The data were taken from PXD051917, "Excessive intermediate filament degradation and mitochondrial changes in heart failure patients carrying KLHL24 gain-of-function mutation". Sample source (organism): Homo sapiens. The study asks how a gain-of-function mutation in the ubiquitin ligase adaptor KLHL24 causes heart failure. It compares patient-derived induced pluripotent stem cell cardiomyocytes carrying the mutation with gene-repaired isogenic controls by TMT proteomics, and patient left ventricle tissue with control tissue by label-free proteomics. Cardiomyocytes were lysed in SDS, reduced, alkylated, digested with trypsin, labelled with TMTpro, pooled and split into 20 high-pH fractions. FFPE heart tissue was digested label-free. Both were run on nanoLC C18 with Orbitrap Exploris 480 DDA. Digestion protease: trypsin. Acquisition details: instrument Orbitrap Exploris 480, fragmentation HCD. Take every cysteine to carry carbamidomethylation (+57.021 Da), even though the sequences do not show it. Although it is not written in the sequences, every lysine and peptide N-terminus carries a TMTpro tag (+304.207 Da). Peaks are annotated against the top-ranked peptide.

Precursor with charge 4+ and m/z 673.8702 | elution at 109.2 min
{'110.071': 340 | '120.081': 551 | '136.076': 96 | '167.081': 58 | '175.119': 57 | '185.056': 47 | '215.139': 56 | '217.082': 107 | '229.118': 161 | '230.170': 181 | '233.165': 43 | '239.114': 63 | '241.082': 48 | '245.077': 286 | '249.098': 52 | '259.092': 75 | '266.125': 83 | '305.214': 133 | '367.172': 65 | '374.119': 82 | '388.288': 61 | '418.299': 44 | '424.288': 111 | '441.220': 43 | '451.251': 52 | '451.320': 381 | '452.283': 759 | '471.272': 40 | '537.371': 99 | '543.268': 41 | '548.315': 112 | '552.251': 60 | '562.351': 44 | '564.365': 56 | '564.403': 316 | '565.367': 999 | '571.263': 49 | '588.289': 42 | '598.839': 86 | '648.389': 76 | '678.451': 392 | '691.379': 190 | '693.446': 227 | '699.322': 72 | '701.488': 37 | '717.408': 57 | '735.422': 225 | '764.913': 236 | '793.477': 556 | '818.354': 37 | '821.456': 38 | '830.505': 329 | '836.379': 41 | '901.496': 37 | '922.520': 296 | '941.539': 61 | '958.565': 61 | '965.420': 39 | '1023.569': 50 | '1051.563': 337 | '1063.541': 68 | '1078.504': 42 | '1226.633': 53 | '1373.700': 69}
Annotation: y1 +K 451.320; y2 +L 564.403; y3 +E 693.446; y4 +H 830.505; y5 +Q 958.565; y6²⁺ +H 548.315; y7²⁺ +T 598.839; y9²⁺ +GQ 691.379; y10²⁺ +F 764.913; y11²⁺ +L 821.456; b1 +F 452.283; b2 +I 565.367; b3 +I 678.451; b4 +D 793.477; b5 +E 922.520; b6 +E 1051.563; y5-NH3 941.539; y5-NH3²⁺ 471.272; a1 424.288; a2 537.371; a6 1023.569; int DE-CO 217.082; int ID 229.118; int TH 239.114; int EE-H2O 241.082; int DE 245.077; int EE 259.092; int HQ 266.125; int QTH 367.172; int DEE 374.119; imm H 110.071; imm F 120.081; whole tag 305.214
Top candidate: FIIDEELFGQTHQHELK
Match confidence: 99%
PTMs: only the fixed ones
Calculated monoisotopic mass: 2691.4517 Da
Error: -0.0 ppm
Matched intensity: 80%
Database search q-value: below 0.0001
Protein: E3 ubiquitin-protein ligase NEDD4 (NEDD4, P46934)
Neutral mass: 2691.452 Da